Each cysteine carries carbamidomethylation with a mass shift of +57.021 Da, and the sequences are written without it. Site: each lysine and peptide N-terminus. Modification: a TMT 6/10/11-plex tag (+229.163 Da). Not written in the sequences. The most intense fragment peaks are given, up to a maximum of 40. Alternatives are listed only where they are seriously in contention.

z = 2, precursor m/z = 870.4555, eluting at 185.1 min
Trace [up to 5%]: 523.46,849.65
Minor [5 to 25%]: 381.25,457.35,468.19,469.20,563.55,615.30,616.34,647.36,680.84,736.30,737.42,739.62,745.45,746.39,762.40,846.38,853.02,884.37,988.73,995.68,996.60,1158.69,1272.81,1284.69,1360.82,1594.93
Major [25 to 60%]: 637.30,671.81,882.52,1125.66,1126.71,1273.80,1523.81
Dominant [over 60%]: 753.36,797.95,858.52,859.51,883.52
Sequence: QVCQLPGLFSYAQ (confidence 0.99)
Modifications: only the fixed ones
Error: +2.8 ppm
Share of listed intensity explained: 29%
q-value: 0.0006
From protein: Mitochondrial carrier homolog 2 (MTCH2, Q9Y6C9)
Residues: 47-59
Protein's organism: Homo sapiens
Annotated peaks: y3 (381.25) | y4 (468.19) | y5 (615.30) | y8 (882.52) | y9 (995.68) | b2 (457.35) | b4 (745.45) | b5 (858.52) | b8 (1125.66) | b9 (1272.81) | b4 isotope (746.39)

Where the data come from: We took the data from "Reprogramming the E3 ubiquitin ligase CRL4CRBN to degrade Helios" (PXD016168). Sample species: Homo sapiens. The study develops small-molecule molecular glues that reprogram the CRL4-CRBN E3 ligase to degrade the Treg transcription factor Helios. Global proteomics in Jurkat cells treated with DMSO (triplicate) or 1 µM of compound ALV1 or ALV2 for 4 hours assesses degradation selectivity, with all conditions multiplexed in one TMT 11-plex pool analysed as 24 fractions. The sample: run type: fraction series; strain: Jurkat; material: cells; health: T-cell acute lymphoblastic leukemia cell line; time: 4 hours; tmt channels: vehicle (DMSO) x3, ALV1 1 µM, ALV2 1 µM; fraction: 8. The proteins had been digested by trypsin. Spectra were acquired by CID fragmentation; the instrument was Orbitrap Fusion Lumos. Low-resolution MS/MS; allow 0.5 m/z on fragment masses.